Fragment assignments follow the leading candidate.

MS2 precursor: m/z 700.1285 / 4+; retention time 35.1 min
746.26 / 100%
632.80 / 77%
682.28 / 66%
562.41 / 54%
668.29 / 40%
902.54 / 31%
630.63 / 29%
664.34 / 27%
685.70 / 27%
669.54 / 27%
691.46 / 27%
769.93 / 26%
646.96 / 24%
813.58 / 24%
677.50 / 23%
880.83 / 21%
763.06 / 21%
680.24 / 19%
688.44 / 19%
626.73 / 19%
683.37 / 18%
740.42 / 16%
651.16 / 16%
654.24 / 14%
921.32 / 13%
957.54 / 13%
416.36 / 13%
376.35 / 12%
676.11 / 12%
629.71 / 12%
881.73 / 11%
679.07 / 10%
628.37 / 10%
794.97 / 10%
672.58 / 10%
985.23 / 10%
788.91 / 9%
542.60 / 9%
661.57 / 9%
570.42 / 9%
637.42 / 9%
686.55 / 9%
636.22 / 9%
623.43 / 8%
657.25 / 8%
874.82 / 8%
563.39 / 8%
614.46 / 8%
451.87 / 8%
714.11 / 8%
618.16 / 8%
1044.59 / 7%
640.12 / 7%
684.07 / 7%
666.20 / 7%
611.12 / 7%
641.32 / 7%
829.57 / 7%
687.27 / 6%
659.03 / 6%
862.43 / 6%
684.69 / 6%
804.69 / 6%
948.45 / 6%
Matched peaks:
| m/z | ion |
|---|---|
| 376.35 | y1 +K(+229.16) |
| 562.41 | y3 +GE |
| 677.50 | y4 +N(+0.98) |
| 902.54 | y6 +PQ |
| 451.87 | y6++ |
| 630.63 | y7++ +K(+229.16) |
| 813.58 | y10++ +THQ |
| 921.32 | y12++ +SQ |
| 985.23 | y14++ +GA |
| 416.36 | b2 +(+229.16)-SV |
| 570.42 | b4 +PG |
| 829.57 | b6 +VC(+57.02) |
| 957.54 | b8 +GA |
| 1044.59 | b9 +S |
| 637.42 | b11++ +QT |
| 769.93 | b13++ +HQ |
| 632.80 | b14+++ +K(+229.16) |
| 746.26 | b17+++ +PQN(+0.98) |
| 804.69 | y10-H2O++ |
| 563.39 | y3 isotope |
Best candidate: (+229.16)-SVPGVC(+57.02)GASQTHQK(+229.16)PQN(+0.98)GEK(+229.16) - 95%
Modifications: a TMT 6/10/11-plex tag on the N-terminus, carbamidomethylation on C6, a TMT 6/10/11-plex tag on K14, deamidation on N17 and a TMT 6/10/11-plex tag on K20 | Elemental formula: C110[13C]12H200N31[15N]3O38S | Monoisotopic mass: 2796.4797 Da | Mass error: +1.9 ppm | Explained intensity: 43% | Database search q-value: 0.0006 | Organism: Homo sapiens | Neutral mass: 2796.485 Da | Residues the ladder does not order: S1-V2, P3-G4, V5-C6, G7-A8, H12-Q13, P15-Q16, G18-E19

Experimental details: Sample source (organism): Homo sapiens. Sample details: run type: fraction series; strain: Jurkat; material: cells; health: T-cell acute lymphoblastic leukemia cell line; time: 4 hours; tmt channels: vehicle (DMSO) x3, ALV1 1 µM, ALV2 1 µM; fraction: 19. Peptides were produced with trypsin as the protease. Which instrument and fragmentation? Orbitrap Fusion Lumos and CID. Expect fragment mass errors of up to 0.5 m/z.